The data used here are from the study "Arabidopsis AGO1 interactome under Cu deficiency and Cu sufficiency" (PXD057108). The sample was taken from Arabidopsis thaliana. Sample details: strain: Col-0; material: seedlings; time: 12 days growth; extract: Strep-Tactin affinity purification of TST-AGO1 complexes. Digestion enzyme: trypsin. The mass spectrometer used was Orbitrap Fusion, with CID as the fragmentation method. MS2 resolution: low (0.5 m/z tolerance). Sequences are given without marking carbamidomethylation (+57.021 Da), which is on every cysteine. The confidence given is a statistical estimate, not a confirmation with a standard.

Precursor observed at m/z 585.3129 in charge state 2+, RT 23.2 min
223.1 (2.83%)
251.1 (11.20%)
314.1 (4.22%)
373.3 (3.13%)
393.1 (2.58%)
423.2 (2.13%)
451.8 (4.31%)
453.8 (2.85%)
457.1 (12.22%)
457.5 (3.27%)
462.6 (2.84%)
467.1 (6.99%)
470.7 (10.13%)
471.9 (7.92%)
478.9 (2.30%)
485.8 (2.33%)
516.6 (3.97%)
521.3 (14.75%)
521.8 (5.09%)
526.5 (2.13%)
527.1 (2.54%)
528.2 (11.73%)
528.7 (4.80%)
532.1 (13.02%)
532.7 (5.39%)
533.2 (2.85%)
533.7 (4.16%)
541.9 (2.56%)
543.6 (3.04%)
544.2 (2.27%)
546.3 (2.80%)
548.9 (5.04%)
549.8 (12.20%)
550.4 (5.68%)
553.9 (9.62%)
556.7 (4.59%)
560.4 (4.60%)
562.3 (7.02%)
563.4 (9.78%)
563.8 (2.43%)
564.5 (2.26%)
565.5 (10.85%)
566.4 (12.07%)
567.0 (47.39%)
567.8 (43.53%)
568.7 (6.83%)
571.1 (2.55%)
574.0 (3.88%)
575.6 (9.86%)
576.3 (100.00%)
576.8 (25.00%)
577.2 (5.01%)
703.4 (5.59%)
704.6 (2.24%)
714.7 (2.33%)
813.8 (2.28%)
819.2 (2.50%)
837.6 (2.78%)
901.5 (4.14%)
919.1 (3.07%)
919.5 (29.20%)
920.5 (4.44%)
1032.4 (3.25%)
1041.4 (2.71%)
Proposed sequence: HLTDLKEEGK - 98%
Mods: none; Formula: C50H84N14O18; Calculated mass: 1168.6088 Da; Error: +2.1 ppm; Intensity explained: 31%
Ion assignments:
precursor-H2O 2+ 576.3
y8 919.5
b2 251.1
b5-H2O 562.3
b4 467.1
y6 703.4
y8 13C 920.5
y8-H2O 901.5
a2 223.1
y6 13C 704.6